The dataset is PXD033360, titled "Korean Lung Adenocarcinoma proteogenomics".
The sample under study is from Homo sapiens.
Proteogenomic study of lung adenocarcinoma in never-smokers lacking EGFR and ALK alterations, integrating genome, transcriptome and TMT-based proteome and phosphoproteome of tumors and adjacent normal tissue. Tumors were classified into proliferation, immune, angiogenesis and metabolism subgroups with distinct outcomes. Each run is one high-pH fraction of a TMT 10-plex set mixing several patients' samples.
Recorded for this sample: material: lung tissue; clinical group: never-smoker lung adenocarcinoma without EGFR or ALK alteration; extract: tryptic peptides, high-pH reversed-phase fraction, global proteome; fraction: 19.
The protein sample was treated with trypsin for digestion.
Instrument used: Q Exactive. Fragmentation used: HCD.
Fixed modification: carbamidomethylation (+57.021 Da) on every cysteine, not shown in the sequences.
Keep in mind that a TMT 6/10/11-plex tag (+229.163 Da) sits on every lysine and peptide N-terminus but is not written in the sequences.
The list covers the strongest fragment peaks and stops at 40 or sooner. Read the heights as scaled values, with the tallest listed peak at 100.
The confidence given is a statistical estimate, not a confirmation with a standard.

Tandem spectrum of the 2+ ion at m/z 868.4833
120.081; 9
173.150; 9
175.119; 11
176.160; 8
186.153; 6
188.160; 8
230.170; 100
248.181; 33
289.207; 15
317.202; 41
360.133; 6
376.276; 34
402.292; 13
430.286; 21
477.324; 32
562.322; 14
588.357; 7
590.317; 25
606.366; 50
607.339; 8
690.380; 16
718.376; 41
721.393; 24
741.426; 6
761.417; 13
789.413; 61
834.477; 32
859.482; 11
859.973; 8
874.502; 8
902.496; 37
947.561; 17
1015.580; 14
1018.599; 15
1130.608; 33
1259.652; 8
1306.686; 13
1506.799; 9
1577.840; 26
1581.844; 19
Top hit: SLCQAILDETK
Est. probability: 99%
Other contenders: none in contention
Formula: C69[13C]8H132N16[15N]2O24S | Monoisotopic mass: 1734.9592 Da | Explained intensity: 82% | Organism: Homo sapiens | Neutral mass: 1734.952 Da | Specificity: one end was not made by the enzyme | Residues whose order the peaks leave open: none
Fragment ions:
| m/z | ion |
|---|---|
| 376.276 | y1 |
| 477.324 | y2 |
| 606.366 | y3 |
| 721.393 | y4 |
| 834.477 | y5 |
| 947.561 | y6 |
| 1018.599 | y7 |
| 1306.686 | y9 |
| 317.202 | b1 |
| 430.286 | b2 |
| 590.317 | b3 |
| 718.376 | b4 |
| 789.413 | b5 |
| 902.496 | b6 |
| 1015.580 | b7 |
| 1130.608 | b8 |
| 1259.652 | b9 |
| 588.357 | y3-H2O |
| 289.207 | a1 |
| 402.292 | a2 |
| 562.322 | a3 |
| 690.380 | a4 |
| 761.417 | a5 |
| 874.502 | a6 |
| 859.482 | prec-H2O²⁺ |
| 859.973 | prec-NH3²⁺ |
| 360.133 | CQA internal |
| 230.170 | cleaved tag |